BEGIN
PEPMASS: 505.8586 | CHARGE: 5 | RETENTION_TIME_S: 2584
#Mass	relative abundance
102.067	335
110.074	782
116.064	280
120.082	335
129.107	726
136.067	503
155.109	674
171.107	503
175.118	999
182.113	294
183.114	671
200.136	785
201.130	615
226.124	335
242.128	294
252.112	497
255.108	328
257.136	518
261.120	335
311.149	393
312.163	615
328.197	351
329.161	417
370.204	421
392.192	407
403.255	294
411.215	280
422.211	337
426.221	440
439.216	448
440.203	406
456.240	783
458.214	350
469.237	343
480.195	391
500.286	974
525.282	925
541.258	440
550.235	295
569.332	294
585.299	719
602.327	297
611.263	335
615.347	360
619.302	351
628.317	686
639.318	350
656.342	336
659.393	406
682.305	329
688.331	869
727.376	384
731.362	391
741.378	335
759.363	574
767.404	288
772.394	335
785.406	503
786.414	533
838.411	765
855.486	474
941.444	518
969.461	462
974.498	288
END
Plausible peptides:
#1 KQAQEAVQVEADRVGMPYVNHR [probable]
Monoisotopic mass: 2524.2605 Da; Bonds covered: 8 of 21; Protein match: Small ribosomal subunit protein uS2 (rpsB, Q8NP01); Location: 74-95; Taxon: Corynebacterium glutamicum; Precursor neutral mass: 2524.257 Da; Residues the ladder does not order: K1-A3, Q4-E5, V7-R13, V14-M16, P17-Y18, N20-H21
Annotated peaks: 175.118 [y1]; 525.282 [y4]; 110.074 [imm(H)]; 585.299 [b5]; 785.406 [y6]; 426.221 [y3]; 727.376 [b13(2+)]; 328.197 [b3]; 639.318 [b6-17]; 656.342 [b6]

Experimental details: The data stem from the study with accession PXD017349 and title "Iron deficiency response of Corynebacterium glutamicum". Source species: Corynebacterium glutamicum ATCC 13032. Sample details: strain: ATCC 13032; genotype: wild type; material: cells; medium: glucose minimal medium; time: late exponential phase; treatment: regular iron; dose: 36 µM iron. Proteolytic enzyme: trypsin. Mass spectrometer: TripleTOF 6600.